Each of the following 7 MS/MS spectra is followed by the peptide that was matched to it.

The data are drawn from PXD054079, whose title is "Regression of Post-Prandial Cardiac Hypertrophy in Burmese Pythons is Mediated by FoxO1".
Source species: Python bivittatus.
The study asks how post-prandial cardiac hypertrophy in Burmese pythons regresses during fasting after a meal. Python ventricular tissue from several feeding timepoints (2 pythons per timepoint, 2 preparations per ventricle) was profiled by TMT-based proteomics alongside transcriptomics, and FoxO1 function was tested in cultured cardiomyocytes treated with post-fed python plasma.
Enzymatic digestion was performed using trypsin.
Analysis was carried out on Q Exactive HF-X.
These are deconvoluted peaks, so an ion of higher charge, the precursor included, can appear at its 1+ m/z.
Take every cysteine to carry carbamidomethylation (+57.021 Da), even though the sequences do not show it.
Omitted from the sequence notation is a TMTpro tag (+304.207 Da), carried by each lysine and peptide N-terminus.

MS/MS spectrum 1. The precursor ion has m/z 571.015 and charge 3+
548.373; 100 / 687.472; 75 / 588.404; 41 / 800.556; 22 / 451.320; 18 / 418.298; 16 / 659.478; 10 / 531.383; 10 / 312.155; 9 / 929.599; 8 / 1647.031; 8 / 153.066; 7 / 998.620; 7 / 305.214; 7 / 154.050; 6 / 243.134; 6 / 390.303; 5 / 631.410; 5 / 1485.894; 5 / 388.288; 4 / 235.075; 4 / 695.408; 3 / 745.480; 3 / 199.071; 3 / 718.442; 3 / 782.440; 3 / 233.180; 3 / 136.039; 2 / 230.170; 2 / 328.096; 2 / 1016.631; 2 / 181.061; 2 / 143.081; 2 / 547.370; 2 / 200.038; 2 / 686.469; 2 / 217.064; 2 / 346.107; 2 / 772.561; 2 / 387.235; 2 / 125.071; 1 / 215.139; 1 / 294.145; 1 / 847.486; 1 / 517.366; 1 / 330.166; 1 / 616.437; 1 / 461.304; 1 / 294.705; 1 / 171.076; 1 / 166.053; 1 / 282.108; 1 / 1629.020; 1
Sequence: ILGVLESM(+15.99)PK
Reliability: secure
Modifications: oxidation on M8
Elemental formula: C65[13C]14H137N13[15N]4O21S
Labelled peaks: LE-CO internal 215.139 | SM(+15.99)-H2O internal 217.064 | SM(+15.99) internal 235.075 | LE internal 243.134 | intact tag 305.214 | LES-H2O internal 312.155 | LES internal 330.166 | a1 390.303 | b1 418.298 | y1 451.320 | b2 531.383 | y2 548.373 | b3 588.404 | y3-CH4SO 631.410 | a4 659.478 | b4 687.472 | y3 695.408 | y4-CH4SO 718.442 | a5 772.561 | y4 782.440 | b5 800.556 | y5-CH4SO 847.486 | b6 929.599 | b7-H2O 998.620 | b7 1016.631

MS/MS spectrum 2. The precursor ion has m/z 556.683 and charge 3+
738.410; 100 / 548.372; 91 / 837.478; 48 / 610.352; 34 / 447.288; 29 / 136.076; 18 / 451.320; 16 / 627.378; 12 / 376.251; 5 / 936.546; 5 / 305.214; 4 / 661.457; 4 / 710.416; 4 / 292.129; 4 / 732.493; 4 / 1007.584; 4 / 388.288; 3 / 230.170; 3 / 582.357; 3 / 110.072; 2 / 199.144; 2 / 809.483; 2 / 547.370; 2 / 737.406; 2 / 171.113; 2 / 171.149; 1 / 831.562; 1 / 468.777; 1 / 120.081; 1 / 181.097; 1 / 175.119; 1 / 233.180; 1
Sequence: AAYQVVALPK
Reliability: secure
Modifications: only the fixed ones
Elemental formula: C66[13C]14H132N14[15N]4O19
Labelled peaks: Y immonium 136.076 | VA internal 171.113 | VV-CO internal 171.149 | VV internal 199.144 | YQ internal 292.129 | intact tag 305.214 | b1 376.251 | b2 447.288 | y1 451.320 | y2 548.372 | a3 582.357 | b3 610.352 | y3 661.457 | a4 710.416 | y4 732.493 | b4 738.410 | a5 809.483 | y5 831.562 | b5 837.478 | b6 936.546 | b7 1007.584

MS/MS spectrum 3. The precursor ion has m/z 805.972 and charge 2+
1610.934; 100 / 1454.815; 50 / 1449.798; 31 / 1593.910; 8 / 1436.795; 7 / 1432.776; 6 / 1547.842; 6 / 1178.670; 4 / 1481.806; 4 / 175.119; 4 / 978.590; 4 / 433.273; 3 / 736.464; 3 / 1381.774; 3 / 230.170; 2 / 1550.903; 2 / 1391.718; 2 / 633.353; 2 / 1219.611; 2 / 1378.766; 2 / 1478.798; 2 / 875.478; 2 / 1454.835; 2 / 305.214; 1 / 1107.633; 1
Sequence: QAELEKER
Reliability: probable
Modifications: only the fixed ones
Elemental formula: C57[13C]14H121N15[15N]4O22
Labelled peaks: y1 175.119 | intact tag 305.214 | b1 433.273 | b3 633.353 | y3 736.464 | b5 875.478 | y5 978.590 | y6 1107.633 | y7 1178.670 | precursor 1610.934

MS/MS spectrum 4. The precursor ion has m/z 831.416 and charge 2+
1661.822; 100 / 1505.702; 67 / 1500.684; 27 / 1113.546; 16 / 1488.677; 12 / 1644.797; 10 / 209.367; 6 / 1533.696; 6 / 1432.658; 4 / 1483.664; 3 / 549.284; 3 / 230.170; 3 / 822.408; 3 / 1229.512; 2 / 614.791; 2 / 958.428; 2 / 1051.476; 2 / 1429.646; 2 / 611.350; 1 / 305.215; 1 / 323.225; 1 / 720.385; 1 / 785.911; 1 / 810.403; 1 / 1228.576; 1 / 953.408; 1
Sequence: EDGRCECK
Reliability: probable
Modifications: only the fixed ones
Elemental formula: C54[13C]14H114N16[15N]4O23S2
Labelled peaks: intact tag 305.215 | b2 549.284 | y2 611.350 | y7²⁺ 614.791 | precursor-H2O²⁺ 822.408 | b6 1051.476 | y6 1113.546 | y7 1228.576 | precursor 1661.822

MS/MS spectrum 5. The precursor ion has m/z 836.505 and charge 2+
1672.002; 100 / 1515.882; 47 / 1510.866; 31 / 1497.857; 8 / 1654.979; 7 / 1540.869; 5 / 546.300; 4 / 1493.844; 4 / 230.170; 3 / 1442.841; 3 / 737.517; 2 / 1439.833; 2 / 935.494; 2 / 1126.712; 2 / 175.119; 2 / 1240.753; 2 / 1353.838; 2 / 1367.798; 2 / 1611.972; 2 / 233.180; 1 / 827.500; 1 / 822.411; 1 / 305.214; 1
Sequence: KLFENLSGR
Reliability: probable
Modifications: only the fixed ones
Elemental formula: C63[13C]14H128N16[15N]4O20
Labelled peaks: y1 175.119 | intact tag 305.214 | y5 546.300 | b1 737.517 | y7 822.411 | precursor-H2O²⁺ 827.500 | y8 935.494 | b4 1126.712 | b5 1240.753 | b6 1353.838 | precursor 1672.002

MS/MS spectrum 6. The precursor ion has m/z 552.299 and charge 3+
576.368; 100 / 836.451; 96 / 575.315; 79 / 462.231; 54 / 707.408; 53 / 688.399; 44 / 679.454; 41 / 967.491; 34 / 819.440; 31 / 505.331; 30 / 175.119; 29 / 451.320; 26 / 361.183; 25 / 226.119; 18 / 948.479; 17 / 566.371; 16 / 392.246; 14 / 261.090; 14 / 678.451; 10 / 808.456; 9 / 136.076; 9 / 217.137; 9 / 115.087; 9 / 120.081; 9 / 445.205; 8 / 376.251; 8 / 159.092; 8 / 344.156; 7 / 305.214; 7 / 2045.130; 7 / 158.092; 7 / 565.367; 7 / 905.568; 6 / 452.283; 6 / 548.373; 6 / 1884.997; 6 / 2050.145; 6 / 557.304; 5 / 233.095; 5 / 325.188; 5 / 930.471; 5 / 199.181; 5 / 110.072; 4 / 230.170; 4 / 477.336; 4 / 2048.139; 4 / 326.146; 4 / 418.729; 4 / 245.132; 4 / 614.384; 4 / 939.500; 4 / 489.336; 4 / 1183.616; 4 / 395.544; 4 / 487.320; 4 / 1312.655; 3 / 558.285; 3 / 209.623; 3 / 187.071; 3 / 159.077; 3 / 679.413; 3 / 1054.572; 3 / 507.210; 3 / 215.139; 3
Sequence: SLAMEMILTGER
Reliability: secure
Modifications: only the fixed ones
Elemental formula: C64[13C]7H124N16[15N]2O22S2
Labelled peaks: y1-NH3 158.092 | TG internal 159.077 | y1 175.119 | GE internal 187.071 | LT internal 215.139 | MI-CO internal 217.137 | ME-CO internal 233.095 | MI internal 245.132 | ME internal 261.090 | intact tag 305.214 | y3-NH3 344.156 | y3 361.183 | b1 392.246 | y4-NH3 445.205 | y4 462.231 | a2 477.336 | b2-H2O 487.320 | b2 505.331 | a3 548.373 | y5-H2O 557.304 | y5-NH3 558.285 | y5 575.315 | b3 576.368 | a4 679.413 | y6 688.399 | b4 707.408 | a5 808.456 | y7 819.440 | b5 836.451 | y8-H2O 930.471 | a6 939.500 | y8 948.479 | b6 967.491

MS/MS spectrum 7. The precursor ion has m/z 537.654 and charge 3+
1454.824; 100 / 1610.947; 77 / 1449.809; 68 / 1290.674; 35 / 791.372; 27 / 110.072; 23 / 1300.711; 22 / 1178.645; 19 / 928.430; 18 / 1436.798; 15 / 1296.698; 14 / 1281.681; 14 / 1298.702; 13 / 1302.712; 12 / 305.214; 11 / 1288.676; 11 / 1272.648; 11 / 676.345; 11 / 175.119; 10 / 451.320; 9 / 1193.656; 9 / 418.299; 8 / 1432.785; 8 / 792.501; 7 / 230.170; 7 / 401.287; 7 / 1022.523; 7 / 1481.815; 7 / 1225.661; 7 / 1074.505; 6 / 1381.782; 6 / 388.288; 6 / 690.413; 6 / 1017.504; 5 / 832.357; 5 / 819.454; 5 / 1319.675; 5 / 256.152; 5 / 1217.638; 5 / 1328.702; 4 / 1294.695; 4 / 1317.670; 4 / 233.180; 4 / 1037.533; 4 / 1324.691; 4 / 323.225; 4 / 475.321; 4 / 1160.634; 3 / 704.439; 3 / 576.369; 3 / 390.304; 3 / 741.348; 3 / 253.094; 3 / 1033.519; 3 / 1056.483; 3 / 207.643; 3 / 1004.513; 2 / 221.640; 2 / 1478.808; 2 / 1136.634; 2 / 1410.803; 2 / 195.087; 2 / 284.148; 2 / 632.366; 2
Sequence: LGTNEANRK
Reliability: probable
Modifications: only the fixed ones
Elemental formula: C56[13C]14H121N17[15N]4O21
Labelled peaks: intact tag 305.214 | a1 390.304 | b1 418.299 | y1 451.320 | b2 475.321 | b3 576.369 | b4 690.413 | y3-NH3 704.439 | y4 792.501 | b5 819.454 | y7 1136.634 | b8 1160.634 | y8 1193.656 | precursor 1610.947